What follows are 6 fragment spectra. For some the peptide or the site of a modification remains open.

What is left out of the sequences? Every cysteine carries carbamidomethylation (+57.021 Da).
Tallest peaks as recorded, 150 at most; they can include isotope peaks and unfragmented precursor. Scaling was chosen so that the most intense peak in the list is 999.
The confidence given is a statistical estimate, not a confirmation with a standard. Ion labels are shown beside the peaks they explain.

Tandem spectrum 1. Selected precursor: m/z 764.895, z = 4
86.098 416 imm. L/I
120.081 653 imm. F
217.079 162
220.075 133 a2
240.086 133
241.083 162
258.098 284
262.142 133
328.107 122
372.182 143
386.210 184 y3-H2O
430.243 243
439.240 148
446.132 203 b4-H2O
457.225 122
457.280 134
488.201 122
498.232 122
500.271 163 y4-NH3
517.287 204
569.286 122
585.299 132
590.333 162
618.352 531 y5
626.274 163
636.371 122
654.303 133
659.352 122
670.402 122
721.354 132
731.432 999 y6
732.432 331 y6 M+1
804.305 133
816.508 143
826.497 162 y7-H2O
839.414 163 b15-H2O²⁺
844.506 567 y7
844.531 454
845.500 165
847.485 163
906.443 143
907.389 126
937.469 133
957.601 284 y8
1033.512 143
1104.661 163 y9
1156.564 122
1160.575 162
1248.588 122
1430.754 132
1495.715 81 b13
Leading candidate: SCTDSELLLHPELLSQEFLLLTLEQK [0.60]

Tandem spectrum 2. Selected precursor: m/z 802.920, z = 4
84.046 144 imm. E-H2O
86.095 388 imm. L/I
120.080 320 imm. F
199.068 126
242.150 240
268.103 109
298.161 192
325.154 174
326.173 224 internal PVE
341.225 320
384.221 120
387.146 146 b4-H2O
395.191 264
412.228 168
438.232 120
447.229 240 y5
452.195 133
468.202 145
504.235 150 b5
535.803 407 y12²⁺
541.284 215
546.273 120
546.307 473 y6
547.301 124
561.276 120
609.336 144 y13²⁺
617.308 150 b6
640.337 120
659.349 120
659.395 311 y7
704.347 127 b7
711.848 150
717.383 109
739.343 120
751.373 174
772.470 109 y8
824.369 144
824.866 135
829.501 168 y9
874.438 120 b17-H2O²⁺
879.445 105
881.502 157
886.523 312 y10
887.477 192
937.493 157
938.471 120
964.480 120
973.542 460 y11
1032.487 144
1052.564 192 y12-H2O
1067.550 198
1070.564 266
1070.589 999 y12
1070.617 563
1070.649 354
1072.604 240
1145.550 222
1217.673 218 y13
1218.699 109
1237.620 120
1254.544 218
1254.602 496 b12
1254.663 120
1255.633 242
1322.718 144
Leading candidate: TSESVLSVEHGQPVESVLLFPSGGLLVSAGGR [0.90]

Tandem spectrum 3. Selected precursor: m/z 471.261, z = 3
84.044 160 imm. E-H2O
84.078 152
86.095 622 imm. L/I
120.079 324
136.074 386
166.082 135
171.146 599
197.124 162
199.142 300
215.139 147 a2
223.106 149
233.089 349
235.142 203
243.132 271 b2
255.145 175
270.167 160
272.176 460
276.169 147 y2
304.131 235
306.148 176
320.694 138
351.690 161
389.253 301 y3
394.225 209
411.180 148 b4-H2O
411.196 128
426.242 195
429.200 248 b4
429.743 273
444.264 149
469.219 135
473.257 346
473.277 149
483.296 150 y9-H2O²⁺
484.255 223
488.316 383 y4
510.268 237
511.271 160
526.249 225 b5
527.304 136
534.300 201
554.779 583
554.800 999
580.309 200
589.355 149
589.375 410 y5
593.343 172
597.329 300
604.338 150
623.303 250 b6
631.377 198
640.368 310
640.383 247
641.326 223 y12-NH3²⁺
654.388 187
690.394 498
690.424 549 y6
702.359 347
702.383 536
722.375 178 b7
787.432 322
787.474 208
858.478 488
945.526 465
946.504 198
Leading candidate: LEEGPPVTTVLTR [0.99]

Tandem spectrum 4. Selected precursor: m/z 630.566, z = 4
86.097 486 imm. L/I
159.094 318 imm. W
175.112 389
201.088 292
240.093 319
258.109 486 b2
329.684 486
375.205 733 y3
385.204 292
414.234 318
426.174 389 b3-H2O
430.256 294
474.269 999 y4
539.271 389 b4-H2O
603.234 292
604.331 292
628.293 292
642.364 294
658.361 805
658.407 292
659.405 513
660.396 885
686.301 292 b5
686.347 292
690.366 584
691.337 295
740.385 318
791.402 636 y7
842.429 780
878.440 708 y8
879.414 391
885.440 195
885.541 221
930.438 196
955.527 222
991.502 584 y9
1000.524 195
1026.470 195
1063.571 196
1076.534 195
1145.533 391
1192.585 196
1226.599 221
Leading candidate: EQWLEAMQGAIAEALSTSEVAER [0.90]

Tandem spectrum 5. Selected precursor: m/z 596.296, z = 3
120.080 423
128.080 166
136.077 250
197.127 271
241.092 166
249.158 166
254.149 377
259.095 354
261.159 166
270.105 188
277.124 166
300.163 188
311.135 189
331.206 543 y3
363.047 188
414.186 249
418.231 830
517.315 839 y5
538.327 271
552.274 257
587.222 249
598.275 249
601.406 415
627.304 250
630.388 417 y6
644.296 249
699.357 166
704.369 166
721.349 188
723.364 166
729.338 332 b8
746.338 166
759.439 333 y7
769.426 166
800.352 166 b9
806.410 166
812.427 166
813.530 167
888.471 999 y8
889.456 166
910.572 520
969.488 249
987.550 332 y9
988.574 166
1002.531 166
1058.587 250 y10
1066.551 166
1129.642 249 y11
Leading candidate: (+42.01)-MVGGEAAAAVEELVSGVR [0.90]

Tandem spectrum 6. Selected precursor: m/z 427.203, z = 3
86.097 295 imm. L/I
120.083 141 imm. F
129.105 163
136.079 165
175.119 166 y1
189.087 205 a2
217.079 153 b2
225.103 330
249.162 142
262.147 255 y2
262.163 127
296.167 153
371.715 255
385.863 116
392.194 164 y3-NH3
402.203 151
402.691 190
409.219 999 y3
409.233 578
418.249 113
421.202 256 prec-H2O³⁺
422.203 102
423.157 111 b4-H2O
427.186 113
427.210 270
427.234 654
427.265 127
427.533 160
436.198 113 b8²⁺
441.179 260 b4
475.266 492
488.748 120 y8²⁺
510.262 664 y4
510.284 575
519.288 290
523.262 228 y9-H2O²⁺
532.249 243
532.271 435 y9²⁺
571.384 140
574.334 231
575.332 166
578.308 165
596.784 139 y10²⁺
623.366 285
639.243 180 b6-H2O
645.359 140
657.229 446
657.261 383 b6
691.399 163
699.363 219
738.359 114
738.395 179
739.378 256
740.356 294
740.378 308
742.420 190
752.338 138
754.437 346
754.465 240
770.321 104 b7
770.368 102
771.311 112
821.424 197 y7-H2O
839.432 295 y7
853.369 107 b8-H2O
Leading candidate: SESHTDLTFSR [0.99]

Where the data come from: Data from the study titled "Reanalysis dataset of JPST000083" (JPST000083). Origin (species): Homo sapiens. Deep proteome profiling of a human induced pluripotent stem cell line by single-shot LC-MS/MS on a two-meter monolithic silica C18 capillary column without prefractionation. there are no experimental groups. Enzyme: trypsin. Recorded on TripleTOF 5600.